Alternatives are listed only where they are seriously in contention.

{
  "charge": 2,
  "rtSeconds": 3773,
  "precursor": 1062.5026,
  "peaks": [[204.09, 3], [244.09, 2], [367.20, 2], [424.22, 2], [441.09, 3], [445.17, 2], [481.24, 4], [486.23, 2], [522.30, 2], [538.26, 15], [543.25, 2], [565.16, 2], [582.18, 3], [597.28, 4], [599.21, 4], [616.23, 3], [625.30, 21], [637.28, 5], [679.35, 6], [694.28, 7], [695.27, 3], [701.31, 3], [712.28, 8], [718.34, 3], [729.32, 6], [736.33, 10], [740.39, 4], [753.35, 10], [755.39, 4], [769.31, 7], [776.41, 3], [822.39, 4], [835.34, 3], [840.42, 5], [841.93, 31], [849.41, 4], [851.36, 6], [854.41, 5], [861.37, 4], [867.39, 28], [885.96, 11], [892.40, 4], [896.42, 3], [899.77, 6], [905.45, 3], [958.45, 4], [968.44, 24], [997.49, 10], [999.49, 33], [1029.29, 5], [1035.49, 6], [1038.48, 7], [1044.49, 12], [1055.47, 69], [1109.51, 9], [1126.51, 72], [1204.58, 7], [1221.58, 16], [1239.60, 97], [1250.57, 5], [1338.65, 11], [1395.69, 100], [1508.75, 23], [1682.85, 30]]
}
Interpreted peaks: y3 +YGK at 367.20 | y4 +G at 424.22 | y5 +G at 481.24 | y6 +G at 538.26 | y7 +S at 625.30 | y8 +Q at 753.35 | y9 +N at 867.39 | y10 +T at 968.44 | y11 +S at 1055.47 | y12 +A at 1126.51 | y13 +L at 1239.60 | y14 +V at 1338.65 | y15 +G at 1395.69 | y18++ +GNL at 840.42 | b2 +NE at 244.09 | b4 +NS at 445.17 | b6 +GN at 616.23 | b7 +L at 729.32 | y8-NH3 at 736.33 | y13-H2O at 1221.58 | b6-NH3 at 599.21 | b8-NH3 at 769.31
Top hit: NENSGNLGVLASTNQSGGGYGK (very strong, 99%)
Modified residues: none
Monoisotopic mass: 2122.9879 Da
Precursor error: +1.3 ppm
Matched intensity: 63%
Bonds covered: 16 of 21
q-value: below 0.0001
Protein: Uncharacterized protein (BN1205_024640, V4ZPQ9)
Taxon: Toxoplasma gondii
Residues whose order the peaks leave open: N1-E2, N3-S4, G5-N6, Y20-K22

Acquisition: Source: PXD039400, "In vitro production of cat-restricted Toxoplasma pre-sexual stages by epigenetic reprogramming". The study's record names Homo sapiens and Toxoplasma gondii RH. The sample: strain: RH AP2XII-1 mAID / AP2XI-2 mAID; material: infected human foreskin fibroblast cells; genotype: AP2XII-1 and AP2XI-2 conditional double knockdown (auxin-inducible degron); treatment: indole-3-acetic acid (AP2 depletion); time: 48 h; medium: DMEM with 10% fetal bovine serum. Peptides were produced with trypsin as the protease. Recorded on Q Exactive HF.